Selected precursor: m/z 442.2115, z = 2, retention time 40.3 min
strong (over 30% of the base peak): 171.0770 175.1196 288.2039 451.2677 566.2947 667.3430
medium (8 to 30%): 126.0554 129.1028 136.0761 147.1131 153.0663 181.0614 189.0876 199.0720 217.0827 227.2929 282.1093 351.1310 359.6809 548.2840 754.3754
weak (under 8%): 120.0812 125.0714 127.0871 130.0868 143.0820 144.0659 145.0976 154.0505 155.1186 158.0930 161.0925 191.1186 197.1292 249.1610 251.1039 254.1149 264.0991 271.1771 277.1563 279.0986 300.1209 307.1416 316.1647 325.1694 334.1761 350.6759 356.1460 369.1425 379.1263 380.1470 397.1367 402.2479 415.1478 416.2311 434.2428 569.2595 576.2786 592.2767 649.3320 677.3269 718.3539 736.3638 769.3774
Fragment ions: y1 at 175.1196; y2 at 288.2039; y3 at 451.2677; y4 at 566.2947; y5 at 667.3430; y5^2 at 334.1761; y6 at 754.3754; b2 at 217.0827; y1-NH3 at 158.0930; y2-NH3 at 271.1771; y3-NH3 at 434.2428; y4-H2O at 548.2840; y5-H2O at 649.3320; y5-H2O^2 at 325.1694; y6-H2O at 736.3638; b2-H2O at 199.0720; b3-H2O at 300.1209; b4-H2O at 415.1478; a2 at 189.0876; int. YL-CO at 249.1610; int. DY-CO at 251.1039; int. YL at 277.1563; int. DY at 279.0986; int. TDY at 380.1470; immonium Y at 136.0761
Ranked matches:
1. ESTDYLR (99%)
Mods: none
Explained intensity: 68%
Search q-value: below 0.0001
Stretches of unproven order: none

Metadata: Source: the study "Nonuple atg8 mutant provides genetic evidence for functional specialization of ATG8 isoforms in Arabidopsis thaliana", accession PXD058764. The sample was sourced from Arabidopsis thaliana. Sample details: strain: Col-0; material: seedlings, 7-day-old; extract: streptavidin pull-down of biotinylated proteins, on-bead trypsin digest. Digest: trypsin. Instrument used: Orbitrap Exploris 480. Fragmentation used: HCD.